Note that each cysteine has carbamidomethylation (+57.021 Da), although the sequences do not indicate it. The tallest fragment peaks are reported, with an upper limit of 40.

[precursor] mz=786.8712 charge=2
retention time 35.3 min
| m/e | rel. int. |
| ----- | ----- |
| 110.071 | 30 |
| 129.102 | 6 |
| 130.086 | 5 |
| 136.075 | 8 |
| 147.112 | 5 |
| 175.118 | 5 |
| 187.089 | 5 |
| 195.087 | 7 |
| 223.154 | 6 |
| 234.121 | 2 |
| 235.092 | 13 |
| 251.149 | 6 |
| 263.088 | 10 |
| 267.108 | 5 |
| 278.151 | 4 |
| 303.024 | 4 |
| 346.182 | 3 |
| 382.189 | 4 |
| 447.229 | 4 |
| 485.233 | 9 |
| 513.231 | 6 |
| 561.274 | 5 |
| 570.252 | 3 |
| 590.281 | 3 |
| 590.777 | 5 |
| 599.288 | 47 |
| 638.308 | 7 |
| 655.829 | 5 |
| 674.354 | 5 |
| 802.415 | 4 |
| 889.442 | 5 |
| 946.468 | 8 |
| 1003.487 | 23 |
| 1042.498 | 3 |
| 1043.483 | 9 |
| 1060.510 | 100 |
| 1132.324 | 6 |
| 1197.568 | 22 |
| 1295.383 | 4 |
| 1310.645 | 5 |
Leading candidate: MMLHGGGSQLNTGNR (0.99)
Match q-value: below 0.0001 | Species: Mytilus edulis | Observed mass: 1571.728 Da | Residues whose order the peaks leave open: G13-N14
Fragment annotation:
m/z 110.071: immonium H
m/z 175.118: y1
m/z 195.087: internal-HG
m/z 223.154: internal-LH-CO
m/z 235.092: a2
m/z 251.149: internal-LH
m/z 263.088: b2
m/z 346.182: y3
m/z 382.189: internal-MLH
m/z 447.229: y4
m/z 485.233: a4
m/z 513.231: b4
m/z 561.274: y5
m/z 570.252: b5
m/z 590.281: y12-H2O²⁺
m/z 590.777: y12-NH3²⁺
m/z 599.288: y12²⁺
m/z 655.829: y13²⁺
m/z 674.354: y6
m/z 802.415: y7
m/z 889.442: y8
m/z 946.468: y9
m/z 1003.487: y10
m/z 1042.498: y11-H2O
m/z 1043.483: y11-NH3
m/z 1060.510: y11
m/z 1197.568: y12
m/z 1310.645: y13

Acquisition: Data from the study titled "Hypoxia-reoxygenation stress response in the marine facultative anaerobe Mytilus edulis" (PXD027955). Species sampled: Mytilus edulis. Sample details: material: digestive gland mitochondria; extract: phosphoprotein enrichment; treatment: hypoxia-reoxygenation (10 min anoxia, 15 min reoxygenation). Protein cleavage by trypsin. Instrument = Q Exactive.